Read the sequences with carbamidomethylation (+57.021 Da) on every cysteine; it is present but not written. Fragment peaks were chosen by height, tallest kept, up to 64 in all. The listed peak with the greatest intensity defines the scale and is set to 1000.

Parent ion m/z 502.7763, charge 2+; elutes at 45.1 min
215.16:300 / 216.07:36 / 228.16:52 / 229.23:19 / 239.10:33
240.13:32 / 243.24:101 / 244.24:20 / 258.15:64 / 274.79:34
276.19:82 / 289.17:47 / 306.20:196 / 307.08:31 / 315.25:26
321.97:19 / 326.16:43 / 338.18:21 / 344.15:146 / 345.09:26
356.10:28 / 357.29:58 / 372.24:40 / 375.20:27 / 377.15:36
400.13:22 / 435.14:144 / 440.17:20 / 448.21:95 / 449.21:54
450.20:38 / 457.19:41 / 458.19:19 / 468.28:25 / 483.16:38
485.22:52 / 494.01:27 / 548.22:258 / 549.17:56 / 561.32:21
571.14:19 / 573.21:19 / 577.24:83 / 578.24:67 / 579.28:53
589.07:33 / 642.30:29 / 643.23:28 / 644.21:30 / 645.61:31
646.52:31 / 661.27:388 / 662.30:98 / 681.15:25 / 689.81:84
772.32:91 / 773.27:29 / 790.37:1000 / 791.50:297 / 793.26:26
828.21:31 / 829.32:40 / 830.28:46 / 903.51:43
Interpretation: TLELLEMR (confident)
Modified residues: none | Molecular formula: C43H77N11O14S | Calculated mass: 1003.5372 Da | Error: +0.8 ppm | Matched intensity: 62% | Bonds covered: 6 of 7 | Protein: Uncharacterized aromatic compound monooxygenase YhjG (yhjG, O07561) | Residues: 52-59 | Measured neutral mass: 1003.538 Da | Order not shown by the fragments: M7-R8
Ions assigned:
215.16: b2
289.17: y2-NH3
306.20: y2
326.16: b3-H2O
344.15: b3
435.14: y3
457.19: b4
548.22: y4
549.17: y4 iso1
661.27: y5
662.30: y5 iso1
772.32: y6-H2O
790.37: y6
791.50: y6 iso1
903.51: y7

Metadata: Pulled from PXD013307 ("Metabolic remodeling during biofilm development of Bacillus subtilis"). The sample was sourced from Bacillus subtilis subsp. subtilis NCIB 3610 = ATCC 6051 = DSM 10. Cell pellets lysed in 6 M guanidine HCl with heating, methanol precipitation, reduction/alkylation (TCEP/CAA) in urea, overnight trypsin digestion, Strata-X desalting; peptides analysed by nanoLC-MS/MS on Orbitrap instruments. Protease for the digest: trypsin. Fragmentation type: HCD. Fragment m/z values are accurate only to about 0.5.